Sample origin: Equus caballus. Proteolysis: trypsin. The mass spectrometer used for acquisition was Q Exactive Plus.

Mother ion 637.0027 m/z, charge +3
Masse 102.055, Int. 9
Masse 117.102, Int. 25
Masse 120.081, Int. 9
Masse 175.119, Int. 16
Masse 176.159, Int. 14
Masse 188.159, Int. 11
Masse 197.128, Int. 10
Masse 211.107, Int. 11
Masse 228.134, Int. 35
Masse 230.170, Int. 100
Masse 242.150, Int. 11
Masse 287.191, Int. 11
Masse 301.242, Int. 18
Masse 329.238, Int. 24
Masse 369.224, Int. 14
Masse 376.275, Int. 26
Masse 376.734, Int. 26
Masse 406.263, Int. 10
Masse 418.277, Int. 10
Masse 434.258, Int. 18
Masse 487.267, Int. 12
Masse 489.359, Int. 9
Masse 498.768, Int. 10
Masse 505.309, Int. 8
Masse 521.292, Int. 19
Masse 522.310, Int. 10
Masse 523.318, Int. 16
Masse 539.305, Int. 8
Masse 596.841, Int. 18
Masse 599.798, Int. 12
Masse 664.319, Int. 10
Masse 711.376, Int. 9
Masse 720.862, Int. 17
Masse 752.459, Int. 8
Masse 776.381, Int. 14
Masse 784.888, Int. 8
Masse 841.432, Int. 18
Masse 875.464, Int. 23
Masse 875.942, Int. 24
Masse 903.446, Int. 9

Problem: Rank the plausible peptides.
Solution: VQLQLESDEDGK[TMT6plex]YR, probability 99%

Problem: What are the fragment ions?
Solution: [(102.06, "E immonium"), (175.12, "y1"), (211.11, "b2-NH3"), (228.13, "b2"), (230.17, "cleaved tag"), (376.73, "y4 2+"), (498.77, "y6 2+"), (599.80, "y8 2+"), (664.32, "y9 2+"), (720.86, "y10 2+"), (752.46, "y4"), (776.38, "y11-NH3 2+"), (784.89, "y11 2+"), (841.43, "y12 2+")]

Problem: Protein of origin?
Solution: Lipid-binding serum glycoprotein N-terminal domain-containing protein (LOC111769984, A0A9L0SGN5), residues 198 to 211 (other genes whose proteins hold it: 1).